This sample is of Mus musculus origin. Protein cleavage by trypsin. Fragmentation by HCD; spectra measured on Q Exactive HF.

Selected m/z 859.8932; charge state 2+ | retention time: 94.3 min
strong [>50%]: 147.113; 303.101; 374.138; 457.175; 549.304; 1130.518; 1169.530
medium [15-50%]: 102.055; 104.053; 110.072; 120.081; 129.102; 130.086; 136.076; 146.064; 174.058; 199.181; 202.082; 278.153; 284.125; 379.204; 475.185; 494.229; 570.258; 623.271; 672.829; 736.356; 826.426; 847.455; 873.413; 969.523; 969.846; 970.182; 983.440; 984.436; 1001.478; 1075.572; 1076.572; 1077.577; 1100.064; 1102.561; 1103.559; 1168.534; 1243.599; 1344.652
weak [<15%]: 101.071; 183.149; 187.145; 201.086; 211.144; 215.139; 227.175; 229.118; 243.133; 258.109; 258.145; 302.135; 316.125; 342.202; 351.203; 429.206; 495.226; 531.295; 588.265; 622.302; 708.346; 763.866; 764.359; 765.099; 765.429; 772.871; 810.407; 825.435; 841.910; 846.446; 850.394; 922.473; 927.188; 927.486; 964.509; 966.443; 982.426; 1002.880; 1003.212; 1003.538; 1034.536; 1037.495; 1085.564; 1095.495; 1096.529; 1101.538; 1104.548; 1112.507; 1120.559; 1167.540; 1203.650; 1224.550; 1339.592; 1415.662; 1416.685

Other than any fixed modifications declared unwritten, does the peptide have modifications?
Affirmative: carbamylation on the N-terminus.

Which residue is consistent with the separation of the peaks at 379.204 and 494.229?
Spacing 115.025 -> aspartate (D), residue mass 115.027.

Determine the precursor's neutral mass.
In daltons, 1717.772, from (m/z − 1.00728) × 2.

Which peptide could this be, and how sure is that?
(carb)-MEATLEQHLEDTMK (0.90)

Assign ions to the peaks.
imm Q	101.071
imm E	102.055
imm M	104.053
imm H	110.072
y1-H2O	129.102
y1-NH3	130.086
y1	147.113
y2	278.153
int. EAT-H2O	284.125
int. EAT	302.135
y3	379.204
y4	494.229
y10 2+	622.302
y5	623.271
y11 2+	672.829
y12 2+	708.346
y6	736.356
y13-H2O 2+	763.866
y13-NH3 2+	764.359
y13 2+	772.871
y7	873.413
b8	983.440
y8-NH3	984.436
y8	1001.478
y9-H2O	1112.507
y9	1130.518
y10	1243.599
y11	1344.652

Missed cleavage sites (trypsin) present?
Zero.

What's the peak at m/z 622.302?
Assignment for m/z 622.302: y10 2+, i.e. the last 10 residues (LEQHLEDTMK), charge 2+.

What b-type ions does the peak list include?
b8.

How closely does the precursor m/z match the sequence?
The theoretical m/z is 859.8898, which gives an error of +3.9 ppm.